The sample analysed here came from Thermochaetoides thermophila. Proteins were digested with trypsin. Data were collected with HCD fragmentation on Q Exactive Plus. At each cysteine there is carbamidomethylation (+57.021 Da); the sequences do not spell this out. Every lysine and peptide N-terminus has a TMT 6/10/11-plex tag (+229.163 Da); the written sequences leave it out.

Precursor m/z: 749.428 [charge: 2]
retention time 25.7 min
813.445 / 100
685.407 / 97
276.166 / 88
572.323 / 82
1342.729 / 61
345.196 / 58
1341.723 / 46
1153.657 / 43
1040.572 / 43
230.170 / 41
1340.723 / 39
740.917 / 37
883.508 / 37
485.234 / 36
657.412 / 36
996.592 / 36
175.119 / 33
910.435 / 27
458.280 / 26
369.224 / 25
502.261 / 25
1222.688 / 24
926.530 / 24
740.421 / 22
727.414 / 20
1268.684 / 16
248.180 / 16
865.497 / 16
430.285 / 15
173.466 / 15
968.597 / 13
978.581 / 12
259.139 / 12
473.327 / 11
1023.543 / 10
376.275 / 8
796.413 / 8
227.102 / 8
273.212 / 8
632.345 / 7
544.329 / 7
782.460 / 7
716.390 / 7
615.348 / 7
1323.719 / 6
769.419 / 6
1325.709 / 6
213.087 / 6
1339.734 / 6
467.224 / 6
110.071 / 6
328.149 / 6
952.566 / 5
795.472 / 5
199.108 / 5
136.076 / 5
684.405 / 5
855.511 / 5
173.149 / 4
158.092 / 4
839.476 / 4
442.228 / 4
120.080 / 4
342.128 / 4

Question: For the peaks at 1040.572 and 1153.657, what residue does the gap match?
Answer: The spacing comes out at 113.085. That corresponds to leucine or isoleucine (L/I), residue mass 113.084.

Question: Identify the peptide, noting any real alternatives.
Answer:
* DINLPTLPETR (0.99)

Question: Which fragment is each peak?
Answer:
y1-NH3+: 158.092
y1+: 175.119
internal PT: 199.108
internal PE: 227.102
intact tag: 230.170
y2-NH3+: 259.139
y2+: 276.166
internal PET: 328.149
b1+: 345.196
a2+: 430.285
b2+: 458.280
y4-NH3+: 485.234
y4+: 502.261
a3+: 544.329
b3+: 572.323
y5+: 615.348
a4+: 657.412
b4+: 685.407
y6+: 716.390
prec-H2O++: 740.421
prec-NH3++: 740.917
b5+: 782.460
y7-NH3+: 796.413
y7+: 813.445
a6+: 855.511
b6-H2O+: 865.497
b6+: 883.508
y8+: 926.530
a7+: 968.597
b7-H2O+: 978.581
b7+: 996.592
y9-NH3+: 1023.543
y9+: 1040.572
y10+: 1153.657
b9+: 1222.688

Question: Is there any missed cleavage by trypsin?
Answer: No, none.

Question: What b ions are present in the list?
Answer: b1, b2, b3, b4, b5, b6, b7 and b9.

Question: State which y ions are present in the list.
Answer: y1, y2, y4, y5, y6, y7, y8, y9 and y10.

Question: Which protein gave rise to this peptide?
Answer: Bud site selection protein (CTHT_0035890, G0S724, Chaetomium thermophilum), residues 359 to 369.